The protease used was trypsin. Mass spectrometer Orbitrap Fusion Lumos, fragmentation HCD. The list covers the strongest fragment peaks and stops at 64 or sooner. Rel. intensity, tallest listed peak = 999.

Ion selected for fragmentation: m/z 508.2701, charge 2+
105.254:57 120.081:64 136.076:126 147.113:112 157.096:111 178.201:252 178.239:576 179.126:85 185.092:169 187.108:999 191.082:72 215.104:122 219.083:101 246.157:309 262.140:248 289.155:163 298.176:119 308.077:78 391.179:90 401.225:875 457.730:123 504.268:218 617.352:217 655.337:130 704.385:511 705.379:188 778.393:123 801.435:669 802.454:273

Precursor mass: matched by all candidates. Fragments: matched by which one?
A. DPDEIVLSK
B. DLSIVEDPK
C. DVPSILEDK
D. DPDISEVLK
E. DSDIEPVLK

Chosen: C (DVPSILEDK).

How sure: 0.99
Fragment ions: y1 (147.113) | y2 (262.140) | y3 (391.179) | y4 (504.268) | y5 (617.352) | y6 (704.385) | y7 (801.435) | y7(2+) (401.225) | b2 (215.104) | a2 (187.108) | internal PS-28 (157.096) | internal PS (185.092) | internal PSI (298.176)